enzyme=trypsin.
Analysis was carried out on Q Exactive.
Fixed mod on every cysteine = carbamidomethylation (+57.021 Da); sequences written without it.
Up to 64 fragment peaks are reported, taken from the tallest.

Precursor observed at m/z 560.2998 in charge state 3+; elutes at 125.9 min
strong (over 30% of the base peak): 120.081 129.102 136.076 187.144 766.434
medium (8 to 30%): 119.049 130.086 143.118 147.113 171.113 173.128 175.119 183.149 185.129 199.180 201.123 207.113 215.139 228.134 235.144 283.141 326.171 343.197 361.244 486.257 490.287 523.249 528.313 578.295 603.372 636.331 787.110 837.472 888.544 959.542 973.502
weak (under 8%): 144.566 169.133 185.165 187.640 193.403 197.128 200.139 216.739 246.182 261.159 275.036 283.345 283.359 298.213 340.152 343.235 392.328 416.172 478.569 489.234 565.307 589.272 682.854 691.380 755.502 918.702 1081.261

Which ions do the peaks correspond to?
147.113 -> y1+ +K; 361.244 -> y3+ +TL; 490.287 -> y4+ +E; 603.372 -> y5+ +I; 766.434 -> y6+ +Y; 837.472 -> y7+ +A; 171.113 -> b2+ +LG; 486.257 -> b5+ +LSD; 129.102 -> y1-H2O+; 130.086 -> y1-NH3+; 343.235 -> y3-H2O+; 143.118 -> a2+; 136.076 -> Imm-Y

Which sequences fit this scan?
LGLSDINEAYIETLK
Confidence: secure, 99%